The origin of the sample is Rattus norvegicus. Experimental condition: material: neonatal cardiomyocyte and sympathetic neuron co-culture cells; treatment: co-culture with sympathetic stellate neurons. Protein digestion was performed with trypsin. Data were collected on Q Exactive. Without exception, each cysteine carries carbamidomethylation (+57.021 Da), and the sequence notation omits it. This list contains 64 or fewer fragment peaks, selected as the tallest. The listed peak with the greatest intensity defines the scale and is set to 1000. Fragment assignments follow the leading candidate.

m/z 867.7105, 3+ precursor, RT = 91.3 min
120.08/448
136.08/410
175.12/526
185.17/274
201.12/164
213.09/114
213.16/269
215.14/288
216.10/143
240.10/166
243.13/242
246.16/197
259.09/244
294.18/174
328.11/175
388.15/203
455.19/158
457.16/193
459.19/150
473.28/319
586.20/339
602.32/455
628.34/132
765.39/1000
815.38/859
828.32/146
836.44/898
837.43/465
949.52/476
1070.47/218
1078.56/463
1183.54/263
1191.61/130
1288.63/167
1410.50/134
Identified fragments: y1 = 175.12, y2 = 246.16, y4 = 473.28, y5 = 602.32, y6 = 765.39, y7 = 836.44, y8 = 949.52, y9 = 1078.56, b2 = 259.09, b12 = 1410.50, b3-H2O = 388.15, b4-H2O = 459.19, int(PD) = 213.09, int(EI-CO) = 215.14, int(EI) = 243.13, int(PDD) = 328.11, int(PDDE) = 457.16, int(PDDEE) = 586.20, imm(F) = 120.08, imm(Y) = 136.08
Assignment: EEFASTCPDDEEIELAYEQVAR
ID confidence: 90%
Mods: only the fixed ones | Calculated monoisotopic mass: 2600.1224 Da | Source protein: Chloride intracellular channel protein 1 (Clic1, Q6MG61) | Location: 217-238 | Neutral mass: 2600.110 Da | Order taken from the database: F3-E12, Q19-V20